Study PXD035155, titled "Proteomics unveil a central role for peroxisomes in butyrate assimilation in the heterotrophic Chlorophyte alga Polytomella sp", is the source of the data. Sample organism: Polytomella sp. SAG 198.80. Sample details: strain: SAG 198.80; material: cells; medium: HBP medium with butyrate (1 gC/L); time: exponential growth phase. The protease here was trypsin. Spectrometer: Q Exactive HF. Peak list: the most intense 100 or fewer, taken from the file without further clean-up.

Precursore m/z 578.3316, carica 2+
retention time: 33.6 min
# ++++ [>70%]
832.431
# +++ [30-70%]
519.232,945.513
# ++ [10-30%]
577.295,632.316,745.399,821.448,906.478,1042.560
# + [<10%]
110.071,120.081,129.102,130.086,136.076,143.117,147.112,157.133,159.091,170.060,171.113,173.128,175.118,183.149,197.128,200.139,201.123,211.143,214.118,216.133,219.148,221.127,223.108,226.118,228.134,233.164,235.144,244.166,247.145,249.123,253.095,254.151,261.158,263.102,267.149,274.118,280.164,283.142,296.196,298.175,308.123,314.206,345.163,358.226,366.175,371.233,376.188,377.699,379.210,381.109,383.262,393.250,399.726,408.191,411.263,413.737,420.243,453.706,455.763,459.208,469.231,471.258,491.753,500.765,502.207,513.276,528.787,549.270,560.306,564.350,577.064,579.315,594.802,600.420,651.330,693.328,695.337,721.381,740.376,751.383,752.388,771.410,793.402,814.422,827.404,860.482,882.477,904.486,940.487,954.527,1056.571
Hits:
1. IPLSIIPSC(cam)R: high
Modified residues: carbamidomethylation on C9
Elemental formula: C51H90N14O14S
Calculated mass: 1154.6482 Da
Precursor error: +0.4 ppm
Explained intensity: 58%
Protein: Uncharacterized protein (PPAR00522_LOCUS13289, A0A7S0YIE0)
Location: 198-207
Order taken from the database: P7-C9
Fragment ions: {"175.118": "y1", "519.232": "y4", "632.316": "y5", "745.399": "y6", "832.431": "y7", "945.513": "y8", "1042.560": "y9", "211.143": "b2", "411.263": "b4", "502.207": "y4-17", "814.422": "y7-18", "513.276": "y9-17(2+)", "393.250": "b4-18", "183.149": "a2", "383.262": "a4", "173.128": "int(LS-28)", "201.123": "int(LS)", "280.164": "int(PLS-18)", "296.196": "int(LSI-18)", "298.175": "int(PLS)", "314.206": "int(LSI)"}